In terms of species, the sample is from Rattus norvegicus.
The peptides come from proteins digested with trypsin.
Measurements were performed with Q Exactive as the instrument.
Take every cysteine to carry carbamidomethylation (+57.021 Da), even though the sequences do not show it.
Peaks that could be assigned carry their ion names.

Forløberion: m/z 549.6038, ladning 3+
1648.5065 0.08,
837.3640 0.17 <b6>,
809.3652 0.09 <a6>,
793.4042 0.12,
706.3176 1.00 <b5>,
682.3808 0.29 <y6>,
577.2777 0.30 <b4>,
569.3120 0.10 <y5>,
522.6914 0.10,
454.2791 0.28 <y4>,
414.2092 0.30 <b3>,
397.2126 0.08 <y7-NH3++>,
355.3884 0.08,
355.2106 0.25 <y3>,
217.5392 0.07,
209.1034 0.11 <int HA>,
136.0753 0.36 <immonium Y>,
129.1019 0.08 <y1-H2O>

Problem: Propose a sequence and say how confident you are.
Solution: RQEYEMQLDVHAK (0.99)

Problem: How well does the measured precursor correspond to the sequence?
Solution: +0.8 ppm, based on a calculated m/z of 549.6034.

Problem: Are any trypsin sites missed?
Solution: 1 missed: after R1.

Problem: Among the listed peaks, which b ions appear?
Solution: b3, b4, b5 and b6.